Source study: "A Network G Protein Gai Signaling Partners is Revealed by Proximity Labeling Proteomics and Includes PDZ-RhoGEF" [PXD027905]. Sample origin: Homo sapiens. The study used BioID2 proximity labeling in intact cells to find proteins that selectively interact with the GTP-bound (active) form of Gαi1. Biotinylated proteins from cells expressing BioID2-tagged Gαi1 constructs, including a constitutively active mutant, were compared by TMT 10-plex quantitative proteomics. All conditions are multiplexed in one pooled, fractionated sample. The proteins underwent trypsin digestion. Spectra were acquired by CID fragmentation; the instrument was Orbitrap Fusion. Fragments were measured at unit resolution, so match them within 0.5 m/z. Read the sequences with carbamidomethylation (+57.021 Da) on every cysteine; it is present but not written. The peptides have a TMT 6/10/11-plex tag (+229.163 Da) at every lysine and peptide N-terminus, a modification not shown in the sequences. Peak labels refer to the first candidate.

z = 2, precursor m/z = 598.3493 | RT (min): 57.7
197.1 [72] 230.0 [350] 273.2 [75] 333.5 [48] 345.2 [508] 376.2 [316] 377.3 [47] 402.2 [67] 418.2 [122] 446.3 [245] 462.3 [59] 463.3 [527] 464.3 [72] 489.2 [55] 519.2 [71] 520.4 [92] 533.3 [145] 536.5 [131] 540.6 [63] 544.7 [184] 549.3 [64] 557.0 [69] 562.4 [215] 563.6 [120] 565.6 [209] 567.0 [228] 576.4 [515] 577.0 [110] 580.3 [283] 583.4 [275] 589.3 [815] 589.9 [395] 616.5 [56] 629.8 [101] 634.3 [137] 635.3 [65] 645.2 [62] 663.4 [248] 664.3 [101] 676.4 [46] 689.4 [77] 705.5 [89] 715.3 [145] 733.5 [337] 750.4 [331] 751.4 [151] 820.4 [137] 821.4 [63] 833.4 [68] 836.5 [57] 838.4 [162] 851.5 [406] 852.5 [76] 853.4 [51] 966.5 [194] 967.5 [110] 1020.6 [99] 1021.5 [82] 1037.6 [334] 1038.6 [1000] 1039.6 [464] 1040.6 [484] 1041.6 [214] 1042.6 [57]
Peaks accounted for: 345.2 [b1]; 376.2 [y1]; 377.3 [y1 13C]; 418.2 [a2]; 446.3 [b2]; 463.3 [y2]; 464.3 [y2 13C]; 533.3 [b3]; 562.4 [y3]; 589.3 [precursor-H2O(2+)]; 616.5 [b4-H2O]; 634.3 [b4]; 635.3 [b4 13C]; 663.4 [y4]; 664.3 [y4 13C]; 715.3 [b5-H2O]; 733.5 [b5]; 750.4 [y5]; 751.4 [y5 13C]; 820.4 [b6]; 821.4 [b6 13C]; 833.4 [y6-H2O]; 851.5 [y6]; 852.5 [y6 13C]
Proposed peptide: DTSTVSK [99%]
Formula: C45[13C]8H92N10[15N]2O18
Mass error: -1.8 ppm
Share of listed intensity explained: 43%
Backbone bonds with an ion: 6 of 6
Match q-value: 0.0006
Protein's organism: Homo sapiens
Order not shown by the fragments: none